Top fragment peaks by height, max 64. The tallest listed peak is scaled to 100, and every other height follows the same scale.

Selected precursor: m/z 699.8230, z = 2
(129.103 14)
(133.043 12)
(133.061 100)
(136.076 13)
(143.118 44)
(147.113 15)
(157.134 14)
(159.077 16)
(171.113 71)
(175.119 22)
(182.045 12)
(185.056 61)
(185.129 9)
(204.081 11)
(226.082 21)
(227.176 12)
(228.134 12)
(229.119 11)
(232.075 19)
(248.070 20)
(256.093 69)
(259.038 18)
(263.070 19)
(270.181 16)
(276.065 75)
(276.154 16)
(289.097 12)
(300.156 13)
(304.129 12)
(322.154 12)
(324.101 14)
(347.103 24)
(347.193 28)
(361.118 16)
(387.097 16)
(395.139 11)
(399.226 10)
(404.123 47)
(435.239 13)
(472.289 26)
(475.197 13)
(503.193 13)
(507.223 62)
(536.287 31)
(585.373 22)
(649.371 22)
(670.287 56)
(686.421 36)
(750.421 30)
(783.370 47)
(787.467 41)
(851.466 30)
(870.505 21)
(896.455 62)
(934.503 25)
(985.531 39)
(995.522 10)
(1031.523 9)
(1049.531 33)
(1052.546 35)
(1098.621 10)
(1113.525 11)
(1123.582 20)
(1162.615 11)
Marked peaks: y1 +K at 147.113; y2 +E at 276.154; y3 +A at 347.193; y4 +C[Carbamidomethyl] at 507.223; y5 +Y at 670.287; y6 +L at 783.370; y7 +I at 896.455; y8 +V at 995.522; y9 +G at 1052.546; y10 +A at 1123.582; b2 +DC[Carbamidomethyl] at 276.065; b3 +A at 347.103; b4 +G at 404.123; b5 +V at 503.193; y1-H2O at 129.103; a2 at 248.070; a5 at 475.197; int AGV at 228.134; int GVI at 270.181; int C[Carbamidomethyl]AG at 289.097; int C[Carbamidomethyl]AE at 361.118; int YC[Carbamidomethyl]A at 395.139; C(cam) immonium at 133.043; Y immonium at 136.076
ID: DC[Carbamidomethyl]AGVILYC[Carbamidomethyl]AEK
Reliability: 99%
Competing matches: none close
Calculated mass: 1397.6319 Da; Precursor mass error: -0.3 ppm; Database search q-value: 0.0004; Precursor neutral mass: 1397.631 Da; Order not fixed by the main ion series: D1-C2

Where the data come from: The study's record names Spodoptera frugiperda and Trichoplusia ni. Conditions of this sample: strain: Sf21; material: cells; extract: tryptic peptides, high pH reversed-phase prefractionated; method: MaxQuant Andromeda peak list, HCD FTMS. The proteins had been digested by trypsin. The peak lists were processed by MaxQuant, which moves fragments of known charge to their 1+ m/z.